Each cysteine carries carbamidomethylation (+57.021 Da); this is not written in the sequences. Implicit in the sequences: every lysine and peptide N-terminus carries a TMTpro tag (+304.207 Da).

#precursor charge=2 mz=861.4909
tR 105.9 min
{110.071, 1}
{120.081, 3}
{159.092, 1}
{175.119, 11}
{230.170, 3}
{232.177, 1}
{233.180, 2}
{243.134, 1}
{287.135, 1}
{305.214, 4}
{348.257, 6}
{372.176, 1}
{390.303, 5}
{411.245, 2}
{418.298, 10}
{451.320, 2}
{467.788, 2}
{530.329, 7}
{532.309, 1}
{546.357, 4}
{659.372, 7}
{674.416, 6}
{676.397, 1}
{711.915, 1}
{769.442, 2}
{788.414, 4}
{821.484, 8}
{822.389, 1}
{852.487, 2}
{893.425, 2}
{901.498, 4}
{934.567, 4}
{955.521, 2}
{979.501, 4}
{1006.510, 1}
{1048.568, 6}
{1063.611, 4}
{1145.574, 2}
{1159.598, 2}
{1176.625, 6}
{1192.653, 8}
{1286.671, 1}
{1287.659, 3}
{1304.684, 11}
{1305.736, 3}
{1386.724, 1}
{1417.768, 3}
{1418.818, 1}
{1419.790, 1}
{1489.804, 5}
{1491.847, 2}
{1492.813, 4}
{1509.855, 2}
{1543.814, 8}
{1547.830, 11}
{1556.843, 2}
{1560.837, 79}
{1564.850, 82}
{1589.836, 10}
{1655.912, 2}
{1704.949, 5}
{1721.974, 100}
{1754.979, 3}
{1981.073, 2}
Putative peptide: LQQFIEELLER [confident]
Matched intensity: 46%; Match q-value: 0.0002; Observed mass: 1720.967 Da; Order taken from the database: none
Ions assigned: 175.119 y_1, 530.329 y_4, 659.372 y_5, 788.414 y_6, 901.498 y_7, 1048.568 y_8, 1176.625 y_9, 1304.684 y_10, 418.298 b_1, 546.357 b_2, 674.416 b_3, 821.484 b_4, 934.567 b_5, 1063.611 b_6, 1192.653 b_7, 1305.736 b_8, 1418.818 b_9, 287.135 y_2-NH3, 1159.598 y_9-NH3, 1286.671 y_10-H2O, 1287.659 y_10-NH3, 390.303 a_1, 852.487 precursor-H2O^2, 1721.974 precursor, 372.176 int(IEE), 120.081 imm F, 305.214 whole tag

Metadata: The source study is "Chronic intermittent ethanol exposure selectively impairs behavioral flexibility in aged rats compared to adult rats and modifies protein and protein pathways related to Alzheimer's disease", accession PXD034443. Organism(s): Rattus norvegicus. Experimental condition: material: hippocampus; time: aged (70 weeks old at start); tmt mix: ethanol gavage and water gavage rats; fraction: 11. The proteins were cleaved with trypsin. Recorded on Q Exactive HF.